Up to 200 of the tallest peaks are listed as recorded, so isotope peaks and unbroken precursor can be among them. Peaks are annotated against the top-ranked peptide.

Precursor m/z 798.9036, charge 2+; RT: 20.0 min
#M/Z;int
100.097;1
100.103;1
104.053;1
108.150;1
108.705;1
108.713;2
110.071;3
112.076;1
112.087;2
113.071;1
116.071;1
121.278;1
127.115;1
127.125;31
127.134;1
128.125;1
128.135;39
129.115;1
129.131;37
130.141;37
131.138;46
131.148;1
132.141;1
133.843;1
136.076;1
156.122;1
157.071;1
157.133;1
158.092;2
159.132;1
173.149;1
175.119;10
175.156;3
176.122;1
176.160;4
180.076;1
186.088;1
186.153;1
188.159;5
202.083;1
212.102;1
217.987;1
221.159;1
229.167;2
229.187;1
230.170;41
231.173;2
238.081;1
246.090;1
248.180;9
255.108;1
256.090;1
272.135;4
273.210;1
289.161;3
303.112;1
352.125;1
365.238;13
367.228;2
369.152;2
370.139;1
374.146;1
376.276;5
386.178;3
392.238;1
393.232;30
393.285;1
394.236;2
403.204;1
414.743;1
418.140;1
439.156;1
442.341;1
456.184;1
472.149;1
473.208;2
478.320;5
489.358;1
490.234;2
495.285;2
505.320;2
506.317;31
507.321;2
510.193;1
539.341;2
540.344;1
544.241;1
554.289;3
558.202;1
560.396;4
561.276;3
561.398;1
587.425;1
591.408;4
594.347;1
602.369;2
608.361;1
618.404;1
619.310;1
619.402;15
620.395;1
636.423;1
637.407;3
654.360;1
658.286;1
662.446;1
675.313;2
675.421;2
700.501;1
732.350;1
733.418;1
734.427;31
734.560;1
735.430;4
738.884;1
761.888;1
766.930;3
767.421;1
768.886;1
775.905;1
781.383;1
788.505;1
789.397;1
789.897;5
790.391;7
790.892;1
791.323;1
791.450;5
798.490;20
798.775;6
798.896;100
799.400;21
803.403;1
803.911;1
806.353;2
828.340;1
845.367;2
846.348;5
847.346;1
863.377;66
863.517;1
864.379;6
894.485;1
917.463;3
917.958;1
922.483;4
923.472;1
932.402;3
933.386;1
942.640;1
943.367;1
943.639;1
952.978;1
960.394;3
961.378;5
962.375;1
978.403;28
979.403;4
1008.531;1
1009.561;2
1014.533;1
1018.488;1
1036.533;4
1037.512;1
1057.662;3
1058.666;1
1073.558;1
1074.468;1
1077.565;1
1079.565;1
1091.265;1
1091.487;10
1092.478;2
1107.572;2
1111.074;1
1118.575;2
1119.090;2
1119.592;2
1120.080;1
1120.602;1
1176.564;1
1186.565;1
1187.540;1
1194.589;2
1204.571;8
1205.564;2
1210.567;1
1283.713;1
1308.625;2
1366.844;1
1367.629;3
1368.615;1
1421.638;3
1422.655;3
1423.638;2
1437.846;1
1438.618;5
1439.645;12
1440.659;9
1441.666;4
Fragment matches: 175.119 is y1 +R, 289.161 is y2 +N, 403.204 is y3 +N, 490.234 is y4 +S, 561.276 is y5 +A, 675.313 is y6 +N, 806.353 is y7 +M, 863.377 is y8 +G, 978.403 is y9 +N(+0.98), 1091.487 is y10 +I, 1204.571 is y11 +L, 393.232 is b1 +(+229.16)-Y, 506.317 is b2 +L, 619.402 is b3 +I, 734.427 is b4 +N(+0.98), 791.450 is b5 +G, 922.483 is b6 +M, 1036.533 is b7 +N, 1107.572 is b8 +A, 1194.589 is b9 +S, 1308.625 is b10 +N, 158.092 is y1-NH3, 272.135 is y2-NH3, 386.178 is y3-NH3, 473.208 is y4-NH3, 544.241 is y5-NH3, 658.286 is y6-NH3, 845.367 is y8-H2O, 846.348 is y8-NH3, 960.394 is y9-H2O, 961.378 is y9-NH3, 1074.468 is y10-NH3, 1186.565 is y11-H2O, 1187.540 is y11-NH3, 365.238 is a1, 478.320 is a2, 591.408 is a3, 1008.531 is a7, 789.897 is parent-H2O++, 790.391 is parent-NH3++, 798.896 is parent++, 186.088 is internal-NA, 202.083 is internal-SN, 246.090 is internal-MN, 303.112 is internal-GMN, 374.146 is internal-GMNA, 418.140 is internal-N(+0.98)GMN, 104.053 is imm. M, 112.087 is imm. R-NH3, 136.076 is imm. Y, 230.170 is cleaved tag, 127.125 is reporter, 127.134 is reporter, 128.125 is reporter, 128.135 is reporter, 129.131 is reporter, 130.141 is reporter, 131.138 is reporter, 131.148 is reporter, 132.141 is reporter isotope, 176.122 is y1 isotope, 231.173 is cleaved tag isotope, 394.236 is b1 isotope, 507.321 is b2 isotope, 735.430 is b4 isotope, 790.892 is parent-NH3++ isotope, 799.400 is parent++ isotope, 847.346 is y8-NH3 isotope, 864.379 is y8 isotope, 962.375 is y9-NH3 isotope, 979.403 is y9 isotope
Candidates, best first: {"(+229.16)-YLIN(+0.98)GMNASNNR": "firm"}
Precursor error: -0.1 ppm
Share of listed intensity explained: 76%
Cleavages seen: 11 of 11
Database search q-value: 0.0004
From protein: Structural maintenance of chromosomes protein 2 (SMC2, Q90988)
Precursor neutral mass: 1595.793 Da

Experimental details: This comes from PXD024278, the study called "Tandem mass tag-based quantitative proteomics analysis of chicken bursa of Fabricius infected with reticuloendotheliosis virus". Sampled organism(s): Gallus gallus. Conditions of this sample: strain: specific-pathogen-free chicken; material: bursa of Fabricius; fraction: 5. Protein cleavage by trypsin. These are HCD spectra acquired on Q Exactive Plus.